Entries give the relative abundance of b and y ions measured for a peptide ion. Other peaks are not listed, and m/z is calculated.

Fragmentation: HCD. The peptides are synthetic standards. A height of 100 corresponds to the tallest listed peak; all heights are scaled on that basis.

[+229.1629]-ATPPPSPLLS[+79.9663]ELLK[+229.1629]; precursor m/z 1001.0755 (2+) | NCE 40
301.207 83 b1
376.276 82 y1
402.255 100 b2
489.360 36 y2
499.308 4 b3
602.444 17 y3
731.486 9 y4
780.445 9 b6

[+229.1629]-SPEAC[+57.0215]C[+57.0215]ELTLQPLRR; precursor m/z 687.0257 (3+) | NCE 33
175.119 100 y1
271.182 21 y4++
317.202 49 b1
335.211 4 y5++
391.753 11 y6++
442.277 5 y7++
498.819 41 y8++
541.357 25 y4
543.298 40 b3
563.341 3 y9++
614.335 46 b4
669.415 11 y5
758.890 36 y12++
774.365 59 b5
782.500 6 y6
871.937 76 y14++
883.547 10 y7
934.396 16 b6
942.979 44 b14++
996.631 5 y8
1063.439 45 b7
1176.523 14 b8

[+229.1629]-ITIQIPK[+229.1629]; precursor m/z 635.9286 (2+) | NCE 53
343.254 89 b1
376.276 43 y1
444.302 100 b2
473.328 89 y2
557.386 32 b3
586.413 3 y3
685.445 24 b4
798.529 1 b5

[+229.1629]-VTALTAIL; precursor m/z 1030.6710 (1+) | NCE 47
329.239 89 b1
430.286 100 b2
501.323 59 b3
614.407 20 b4
715.455 5 b5

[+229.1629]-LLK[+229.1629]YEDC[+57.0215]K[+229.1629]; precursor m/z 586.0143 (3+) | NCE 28
343.254 14 b1
376.276 6 y1
407.302 16 b3++
456.338 7 b2
488.833 7 b4++
536.306 44 y2
553.355 31 b5++
610.868 100 b6++
650.852 13 y6++
651.333 19 y3
690.883 4 b7++
707.394 24 y7++
780.376 5 y4
943.439 6 y5

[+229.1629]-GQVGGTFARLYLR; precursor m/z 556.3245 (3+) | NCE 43
175.119 100 y1
287.192 20 b1
288.203 12 y2
360.729 2 y5++
396.248 4 y6++
415.250 91 b2
451.266 19 y3
469.782 4 y7++
514.319 22 b3
548.817 3 y9++
552.312 30 b9++
564.350 32 y4
571.340 23 b4
577.327 7 y10++
608.854 11 b10++
626.862 6 y11++
628.362 34 b5
690.385 14 b11++
690.891 11 y12++
729.409 25 b6
746.927 8 b12++
876.478 5 b7
947.515 3 b8
1096.626 2 y9
1153.648 3 y10

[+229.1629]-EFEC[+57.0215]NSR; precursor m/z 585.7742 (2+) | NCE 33
175.119 68 y1
262.151 17 y2
359.213 52 b1
376.194 10 y3
506.281 31 b2
536.225 54 y4
635.324 100 b3
665.267 21 y5
795.354 40 b4
812.336 70 y6
909.397 44 b5
996.429 33 b6

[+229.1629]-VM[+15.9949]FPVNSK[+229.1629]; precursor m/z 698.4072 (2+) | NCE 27
329.239 96 b1
376.276 26 y1
387.240 7 y5++
463.308 19 y2
476.274 38 b2
534.292 5 y7++
577.351 23 y3
623.342 60 b3
676.419 14 y4
773.472 100 y5
819.464 8 b5
920.540 23 y6
933.507 8 b6
1020.539 9 b7
1067.576 34 y7

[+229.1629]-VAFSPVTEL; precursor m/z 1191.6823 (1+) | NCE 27
329.239 21 b1
362.192 3 y3
400.276 26 b2
547.344 48 b3
558.313 17 y5
634.376 100 b4
645.345 6 y6
731.429 2 b5
792.414 1 y7
830.497 41 b6
863.451 3 y8
931.545 24 b7
1060.588 42 b8

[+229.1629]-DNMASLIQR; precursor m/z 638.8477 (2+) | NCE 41
175.119 80 y1
303.178 14 y2
345.197 39 b1
416.262 8 y3
459.240 39 b2
529.346 6 y4
590.281 45 b3
616.378 8 y5
661.318 46 b4
687.415 13 y6
748.350 100 b5
818.455 9 y7
861.434 37 b6
932.498 43 y8
974.518 7 b7

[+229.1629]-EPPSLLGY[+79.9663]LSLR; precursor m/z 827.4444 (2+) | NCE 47
175.119 95 y1
288.203 23 y2
359.213 100 b1
375.235 22 y3
456.266 19 b2
488.319 11 y4
640.350 23 b4
731.349 3 y5
753.434 21 b5
788.370 18 y6
866.518 4 b6
901.454 12 y7
923.540 9 b7
1014.538 5 y8
1101.570 14 y9
1198.623 13 y10
1295.676 3 y11